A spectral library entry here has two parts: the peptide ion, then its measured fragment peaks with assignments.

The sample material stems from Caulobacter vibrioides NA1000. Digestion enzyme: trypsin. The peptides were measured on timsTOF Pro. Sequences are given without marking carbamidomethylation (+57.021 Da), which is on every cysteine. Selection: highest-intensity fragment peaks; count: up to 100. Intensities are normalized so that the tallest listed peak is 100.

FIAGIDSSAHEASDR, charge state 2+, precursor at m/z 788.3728
233.166: 9 (a2)
242.150: 3 (internal-IAG)
246.159: 1
261.162: 1 (b2)
273.158: 2
277.140: 2
290.141: 1 (y2)
304.130: 1
326.098: 1
332.195: 3 (b3)
332.203: 2
357.175: 1 (internal-AGID)
357.660: 2
362.227: 1
371.194: 1
377.181: 2 (y3)
389.217: 4 (b4)
400.259: 2
415.218: 1
419.199: 1
424.181: 2
431.262: 1
448.213: 4 (y4)
448.226: 2
457.271: 1
470.206: 2
474.306: 10 (a5)
480.713: 2
485.237: 2
500.314: 1
502.301: 5 (b5)
504.246: 2
524.277: 2
529.220: 2 (y10-NH3++)
534.256: 1
537.735: 1 (y10++)
559.251: 2 (y5-H2O)
571.311: 1
572.300: 1
577.256: 7 (y5)
585.762: 1 (y11-NH3++)
602.275: 1
603.284: 2
618.332: 5
659.801: 4
669.305: 2
678.314: 2
694.846: 2
698.839: 1
705.826: 1 (y14-H2O++)
714.291: 2
714.314: 4 (y6)
715.417: 1
739.342: 1
741.333: 1
755.865: 1
771.866: 2
779.876: 3
780.363: 1
785.360: 4 (y7)
790.888: 4
798.342: 1
836.356: 1
855.363: 1 (y8-NH3)
862.380: 1
868.379: 3
873.402: 1
875.394: 1
893.474: 1
942.393: 1 (y9-NH3)
959.414: 6 (y9)
959.431: 5
999.490: 2 (b10)
1074.444: 22 (y10)
1130.528: 1
1187.523: 12 (y11)
1199.556: 1 (b12)
1244.548: 25 (y12)
1244.568: 5
1315.588: 40 (y13)
1317.563: 3
1318.600: 2
1403.659: 2
1428.649: 13 (y14)
1429.697: 6
1575.735: 100 (p)
Estimated probability: 99%

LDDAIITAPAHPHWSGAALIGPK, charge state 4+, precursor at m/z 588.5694
202.137: 5
203.064: 3
229.117: 4 (b2)
231.060: 17 (internal-DD)
235.118: 6 (internal-HP)
244.165: 5 (y2)
266.078: 5
272.157: 5
274.101: 5
284.081: 4
300.153: 9 (internal-DAI)
301.185: 33 (y3)
302.093: 39
306.155: 4 (internal-PAH)
344.143: 48 (b3)
349.199: 6
363.678: 6
369.175: 23
377.190: 12 (internal-APAH)
379.172: 3
381.250: 5 (internal-LIGP)
385.147: 4
387.187: 32 (a4)
398.168: 4
399.256: 5
400.230: 4
414.270: 15 (y4)
415.182: 49 (b4)
423.236: 4
437.202: 4
439.165: 4
450.251: 13
456.175: 6
457.227: 8
460.235: 4
470.738: 3
478.240: 14
482.254: 4
498.218: 5
500.271: 8 (a5)
510.260: 6 (b5-H2O)
527.356: 8 (y5)
528.272: 12 (b5)
540.270: 17 (internal-PAHPH)
542.757: 7
564.333: 4
569.253: 4
573.804: 9
591.330: 23
592.779: 8
598.387: 6 (y6)
599.400: 13
602.674: 4
611.303: 10
613.812: 4
617.340: 11 (y12++)
637.287: 6
641.344: 5 (b6)
649.322: 5
669.433: 3 (y7)
670.432: 3
677.386: 5
686.370: 9
708.334: 5
712.359: 5
721.392: 6 (y14++)
723.358: 4
726.358: 4
726.451: 23 (y8)
726.886: 5
744.389: 6
770.911: 12
783.937: 5
793.420: 6
813.388: 4
813.480: 31 (y9)
817.643: 3
820.413: 7
825.435: 6
847.480: 3
903.487: 6 (y18-H2O++)
919.530: 4
946.973: 4
970.563: 3
990.512: 5
999.560: 23 (y10)
1012.478: 18
1082.581: 3
1125.561: 4
1129.561: 3
1136.619: 45 (y11)
1233.668: 14 (y12)
1234.674: 40
1235.704: 3
1352.718: 14 (b13)
1538.826: 71 (y15)
1538.833: 13
1609.863: 35 (y16)
1710.908: 100 (y17)
1823.996: 68 (y18)
Estimated probability: 99%

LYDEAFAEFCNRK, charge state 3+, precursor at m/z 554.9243
233.088: 19
245.075: 20
253.094: 15
277.151: 8 (b2)
279.100: 10
307.153: 9
309.158: 13
316.113: 20 (internal-DEA)
318.214: 10
320.163: 10
326.093: 13
342.617: 15
344.060: 12
352.174: 10
355.271: 10
364.119: 10
368.216: 13
382.150: 14
392.181: 22 (b3)
403.704: 12
407.695: 12
408.146: 15
409.128: 10
417.258: 18 (y3)
436.195: 14
438.219: 14
456.557: 15
458.311: 12
461.017: 13
461.170: 17
461.585: 11
462.726: 14 (y7++)
465.127: 13
467.716: 11
470.216: 12
479.169: 8
488.207: 11
491.270: 10
495.265: 12
500.211: 13
503.276: 10
517.227: 10 (y12+++)
524.324: 13
527.258: 15
532.591: 13
534.220: 17
538.198: 12
543.486: 10
545.729: 12
546.207: 16
547.188: 13
572.281: 11
574.294: 18
575.255: 10
577.286: 35 (y4)
597.793: 12
599.242: 11
610.807: 9
627.288: 11 (y10-H2O++)
633.359: 10
634.260: 10
636.293: 28 (y10++)
639.815: 9
644.390: 9
647.310: 29
648.376: 9
678.827: 11
686.319: 9
692.298: 12
693.807: 32 (y11++)
694.308: 35 (y11++ iso1)
694.327: 21
699.307: 13
724.354: 48 (y5)
726.323: 12
726.366: 9
743.300: 9
747.827: 14
749.851: 10
778.325: 13
787.439: 9
796.347: 9
798.386: 16
809.370: 9
822.359: 11
837.166: 13
841.387: 10
853.400: 62 (y6)
856.401: 9
875.390: 12
907.412: 12 (y7-NH3)
924.428: 31 (y7)
944.417: 13
949.431: 9
1071.503: 100 (y8)
1116.403: 11
1152.566: 11
1271.580: 54 (y10)
1387.605: 76
1549.663: 54 (y12)
Estimated probability: 99%

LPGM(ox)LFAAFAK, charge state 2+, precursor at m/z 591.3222
231.097: 25
259.207: 5
326.127: 12
328.163: 21
344.201: 14
347.228: 6
348.156: 15
350.139: 25
357.190: 21
365.211: 26 (y3)
384.221: 8 (y7++)
385.088: 15
401.293: 18
406.215: 24
434.738: 24
435.128: 20
436.259: 17 (y4)
440.220: 18
500.296: 9
502.779: 24
507.287: 32 (y5)
509.208: 22
509.494: 8
513.118: 8
513.746: 29
514.601: 23
522.310: 9
529.285: 20
534.270: 14
534.797: 23
536.230: 25
556.290: 13
560.324: 21
565.226: 14
567.310: 8
571.281: 12
603.362: 13
604.304: 24
625.322: 15
633.195: 15
637.346: 16 (y6-NH3)
645.259: 14
654.366: 38 (y6)
664.634: 22
671.371: 21
672.130: 10
696.350: 15
736.426: 33
745.365: 16
767.446: 11 (y7)
768.447: 17
774.464: 17
775.372: 9
789.453: 13
795.449: 20
822.273: 11
852.410: 14
855.256: 11
855.428: 15
860.456: 12
870.210: 13
904.413: 10
907.421: 11
909.506: 16
954.605: 8
968.556: 6
970.479: 12
971.501: 17 (y9)
973.536: 15
987.355: 12
988.624: 9
1001.417: 17
1004.572: 15
1068.547: 100 (y10)
1070.518: 14
1086.567: 13
1154.540: 15
Estimated probability: 99%